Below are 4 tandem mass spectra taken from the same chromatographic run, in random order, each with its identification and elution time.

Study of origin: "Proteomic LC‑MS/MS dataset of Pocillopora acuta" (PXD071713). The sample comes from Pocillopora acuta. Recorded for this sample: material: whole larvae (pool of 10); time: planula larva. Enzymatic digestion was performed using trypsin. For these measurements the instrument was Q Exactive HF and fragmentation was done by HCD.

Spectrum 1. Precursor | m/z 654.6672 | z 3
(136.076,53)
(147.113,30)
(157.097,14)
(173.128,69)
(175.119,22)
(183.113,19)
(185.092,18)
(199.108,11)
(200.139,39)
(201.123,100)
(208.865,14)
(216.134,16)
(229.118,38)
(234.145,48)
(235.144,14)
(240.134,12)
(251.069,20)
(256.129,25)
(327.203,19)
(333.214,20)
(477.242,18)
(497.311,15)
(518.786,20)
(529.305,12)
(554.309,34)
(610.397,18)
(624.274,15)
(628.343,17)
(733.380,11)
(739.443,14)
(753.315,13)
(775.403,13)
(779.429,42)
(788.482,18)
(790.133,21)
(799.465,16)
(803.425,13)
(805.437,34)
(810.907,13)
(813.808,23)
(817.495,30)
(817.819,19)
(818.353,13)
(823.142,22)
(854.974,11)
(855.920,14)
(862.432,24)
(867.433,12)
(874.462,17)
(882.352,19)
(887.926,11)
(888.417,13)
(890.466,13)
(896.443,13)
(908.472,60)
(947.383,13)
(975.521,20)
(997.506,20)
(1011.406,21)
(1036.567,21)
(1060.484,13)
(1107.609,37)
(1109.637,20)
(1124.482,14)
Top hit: EVLPTKAVIEEEM[+15.9949]TNSR 99%
What each peak is: y1 175.12; y4 477.24; y5 624.27; y6 753.32; y7 882.35; y8 1011.41; y9 1124.48; y14(2+) 810.91; y15(2+) 867.43; b2 229.12; b7 739.44; y9-CH4SO 1060.48; y16-NH3(2+) 908.47; a2 201.12; internal-PTK 327.20; internal-PTKAV 497.31
RT: 25.9 min

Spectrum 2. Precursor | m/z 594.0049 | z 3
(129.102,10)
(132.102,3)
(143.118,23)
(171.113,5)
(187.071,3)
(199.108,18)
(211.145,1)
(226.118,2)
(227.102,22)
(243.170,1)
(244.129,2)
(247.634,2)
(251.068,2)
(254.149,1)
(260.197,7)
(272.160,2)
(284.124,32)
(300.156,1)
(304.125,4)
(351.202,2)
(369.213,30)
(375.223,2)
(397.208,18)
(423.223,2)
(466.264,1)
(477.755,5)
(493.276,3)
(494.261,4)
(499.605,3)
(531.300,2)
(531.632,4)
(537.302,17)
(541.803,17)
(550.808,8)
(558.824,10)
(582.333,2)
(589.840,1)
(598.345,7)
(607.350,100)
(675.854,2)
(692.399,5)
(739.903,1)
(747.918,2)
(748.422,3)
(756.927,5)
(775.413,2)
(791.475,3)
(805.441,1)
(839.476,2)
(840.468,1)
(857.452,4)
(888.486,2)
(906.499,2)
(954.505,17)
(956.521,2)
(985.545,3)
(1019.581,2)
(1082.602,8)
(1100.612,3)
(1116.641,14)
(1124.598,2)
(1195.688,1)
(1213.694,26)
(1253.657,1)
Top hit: GLPEGIPPLDRFLDKL 99%
What each peak is: y1 132.10; y2 260.20; y3 375.22; y6 791.48; y7 906.50; y8 1019.58; y9 1116.64; y9(2+) 558.82; y10 1213.69; y10(2+) 607.35; y12(2+) 692.40; y13(2+) 756.93; y14(2+) 805.44; y14(3+) 537.30; b2 171.11; b4 397.21; y2-NH3 243.17; y7-H2O 888.49; y10-H2O 1195.69; y10-H2O(2+) 598.35; y13-H2O(2+) 747.92; a2 143.12; a4 369.21; internal-EG 187.07; internal-PE-CO 199.11; internal-LP 211.15; internal-PE 227.10; internal-DK 244.13; internal-PEG 284.12; internal-EGI 300.16; internal-PPLD 423.22; internal-PEGIP 494.26; y13-H2O(2+) 13C 748.42
RT: 49.3 min

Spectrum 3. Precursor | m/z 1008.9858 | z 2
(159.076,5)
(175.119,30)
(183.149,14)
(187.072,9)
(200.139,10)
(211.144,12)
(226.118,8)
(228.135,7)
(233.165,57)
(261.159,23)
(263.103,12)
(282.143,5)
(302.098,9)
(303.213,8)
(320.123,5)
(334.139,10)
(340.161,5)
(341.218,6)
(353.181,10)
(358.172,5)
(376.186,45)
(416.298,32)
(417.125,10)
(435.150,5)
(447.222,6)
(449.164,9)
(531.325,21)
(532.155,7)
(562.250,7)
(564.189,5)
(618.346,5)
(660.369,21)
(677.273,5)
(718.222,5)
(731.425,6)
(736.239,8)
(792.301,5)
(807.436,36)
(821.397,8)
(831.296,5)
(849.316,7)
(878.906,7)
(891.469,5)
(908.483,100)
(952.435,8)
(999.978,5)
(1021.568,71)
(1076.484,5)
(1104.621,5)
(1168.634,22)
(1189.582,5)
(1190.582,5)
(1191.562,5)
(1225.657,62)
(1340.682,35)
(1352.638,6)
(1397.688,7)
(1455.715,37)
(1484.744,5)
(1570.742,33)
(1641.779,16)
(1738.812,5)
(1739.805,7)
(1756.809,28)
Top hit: LFDADDDGFITFEDLKR 99%
What each peak is: y1 175.12; y2 303.21; y3 416.30; y4 531.33; y5 660.37; y6 807.44; y7 908.48; y8 1021.57; y9 1168.63; y10 1225.66; y11 1340.68; y12 1455.72; y13 1570.74; y14 1641.78; y14(2+) 821.40; y15 1756.81; y15(2+) 878.91; y16(2+) 952.44; b2 261.16; b3 376.19; b4 447.22; b5 562.25; b6 677.27; b7 792.30; b8 849.32; y7-NH3 891.47; y15-H2O 1738.81; b3-H2O 358.17; a2 233.17; prec-H2O(2+) 999.98; internal-DA-CO 159.08; internal-DA 187.07; internal-FD 263.10; internal-DAD 302.10; internal-DGF 320.12; internal-FDA 334.14; internal-DADD 417.13; internal-DDGF 435.15; internal-FDAD 449.16; y15-H2O 13C 1739.81
RT: 41.8 min

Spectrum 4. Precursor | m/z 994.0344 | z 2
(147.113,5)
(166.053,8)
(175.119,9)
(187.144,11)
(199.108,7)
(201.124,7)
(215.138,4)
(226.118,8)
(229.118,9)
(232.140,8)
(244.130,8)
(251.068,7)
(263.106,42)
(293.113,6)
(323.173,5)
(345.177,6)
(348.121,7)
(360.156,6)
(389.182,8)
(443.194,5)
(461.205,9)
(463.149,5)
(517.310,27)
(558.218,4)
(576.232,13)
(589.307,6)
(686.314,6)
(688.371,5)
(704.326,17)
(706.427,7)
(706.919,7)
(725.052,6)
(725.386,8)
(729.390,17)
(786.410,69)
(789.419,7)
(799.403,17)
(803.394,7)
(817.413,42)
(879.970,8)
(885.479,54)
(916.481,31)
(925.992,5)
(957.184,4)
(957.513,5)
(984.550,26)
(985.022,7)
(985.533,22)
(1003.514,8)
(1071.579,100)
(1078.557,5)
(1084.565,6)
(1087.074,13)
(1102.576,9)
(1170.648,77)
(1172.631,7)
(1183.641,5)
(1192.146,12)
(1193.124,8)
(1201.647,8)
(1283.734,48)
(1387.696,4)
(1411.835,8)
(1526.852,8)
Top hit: IDMTDKLVSVVGPDSVVGR 99%
What each peak is: y1 175.12; y2 232.14; y5 517.31; y7 729.39; y8 786.41; y9 885.48; y10 984.55; y11 1071.58; y12 1170.65; y13 1283.73; y14 1411.84; y14(2+) 706.43; y15 1526.85; y17(2+) 879.97; b2 229.12; b3 360.16; b4 461.21; b5 576.23; b6 704.33; b7 817.41; b8 916.48; b9 1003.51; b10 1102.58; b11 1201.65; b4-H2O 443.19; b5-H2O 558.22; b6-H2O 686.31; b7-H2O 799.40; b10-H2O 1084.57; b11-H2O 1183.64; a2 201.12; a7 789.42; prec-H2O(2+) 985.02; internal-DK 244.13; internal-TDK 345.18; internal-DMT 348.12; internal-DMTD 463.15
RT: 37.6 min